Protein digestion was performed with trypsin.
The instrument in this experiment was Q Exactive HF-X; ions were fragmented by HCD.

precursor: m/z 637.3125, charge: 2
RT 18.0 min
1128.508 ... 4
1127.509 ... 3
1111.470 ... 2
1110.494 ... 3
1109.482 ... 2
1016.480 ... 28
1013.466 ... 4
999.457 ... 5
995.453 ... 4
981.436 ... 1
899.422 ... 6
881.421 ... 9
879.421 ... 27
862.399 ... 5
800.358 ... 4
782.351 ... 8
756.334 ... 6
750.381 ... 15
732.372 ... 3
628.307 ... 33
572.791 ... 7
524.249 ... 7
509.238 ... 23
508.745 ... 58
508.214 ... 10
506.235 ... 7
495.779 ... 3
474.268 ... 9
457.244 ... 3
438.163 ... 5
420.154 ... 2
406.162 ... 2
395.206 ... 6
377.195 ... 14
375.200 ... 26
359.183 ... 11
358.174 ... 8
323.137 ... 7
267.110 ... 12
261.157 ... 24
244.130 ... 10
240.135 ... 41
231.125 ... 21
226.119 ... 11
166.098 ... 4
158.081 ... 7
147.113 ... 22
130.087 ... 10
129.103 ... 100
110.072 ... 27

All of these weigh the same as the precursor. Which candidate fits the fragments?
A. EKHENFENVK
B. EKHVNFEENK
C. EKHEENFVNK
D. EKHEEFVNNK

The answer is D, EKHEEFVNNK. A count of matched b and y ions gives 9 for A, 9 for B, 11 for C and 15 for D.

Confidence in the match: 99%
Ion assignments: 110.07 immonium H, 129.10 y(1)-H2O, 130.09 y(1)-NH3, 147.11 y(1), 240.14 b(2)-H2O, 244.13 y(2)-NH3, 261.16 y(2), 267.11 int HE, 358.17 y(3)-NH3, 375.20 y(3), 377.20 b(3)-H2O, 395.21 b(3), 406.16 int EEF, 457.24 y(4)-NH3, 474.27 y(4), 506.24 b(4)-H2O, 508.75 y(8)++, 524.25 b(4), 572.79 y(9)++, 628.31 parent-H2O++, 732.37 y(6)-H2O, 750.38 y(6), 782.35 b(6)-H2O, 800.36 b(6), 862.40 y(7)-NH3, 879.42 y(7), 881.42 b(7)-H2O, 899.42 b(7), 995.45 b(8)-H2O, 999.46 y(8)-NH3, 1013.47 b(8), 1016.48 y(8), 1110.49 b(9)-NH3, 1127.51 b(9), 1128.51 b(9) M+1